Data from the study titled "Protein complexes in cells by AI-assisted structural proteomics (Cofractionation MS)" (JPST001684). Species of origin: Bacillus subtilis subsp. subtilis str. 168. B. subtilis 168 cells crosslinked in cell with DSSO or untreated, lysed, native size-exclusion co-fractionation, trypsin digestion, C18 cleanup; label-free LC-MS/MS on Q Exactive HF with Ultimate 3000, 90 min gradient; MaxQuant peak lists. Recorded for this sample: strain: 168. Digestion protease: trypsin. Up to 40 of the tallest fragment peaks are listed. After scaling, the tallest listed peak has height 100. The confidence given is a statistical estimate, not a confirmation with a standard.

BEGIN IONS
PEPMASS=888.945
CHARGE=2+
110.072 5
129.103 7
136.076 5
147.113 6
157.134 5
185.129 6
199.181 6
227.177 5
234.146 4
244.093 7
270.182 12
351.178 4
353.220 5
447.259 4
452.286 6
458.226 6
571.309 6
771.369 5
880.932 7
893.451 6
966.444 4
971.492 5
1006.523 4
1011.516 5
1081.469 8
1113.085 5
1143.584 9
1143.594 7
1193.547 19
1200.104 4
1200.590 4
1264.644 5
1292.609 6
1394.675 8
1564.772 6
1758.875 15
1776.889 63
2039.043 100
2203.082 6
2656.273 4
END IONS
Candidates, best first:
* ELDYLHISLMDVNSK - 0.90
Modifications: none | Intensity explained: 31% | Source protein: Probable NADH-dependent flavin oxidoreductase YqiG (yqiG, P54524) | Stretches of unproven order: E1-L5, L9-D11, V12-N13
Assignments:
ion	m/z
immonium H	110.072
y(1)-H2O	129.103
immonium Y	136.076
y(1)	147.113
y(2)	234.146
y(4)	447.259
b(6)	771.369
y(8)	893.451
b(8)	971.492
y(9)	1006.523
y(10)	1143.584
precursor	1776.889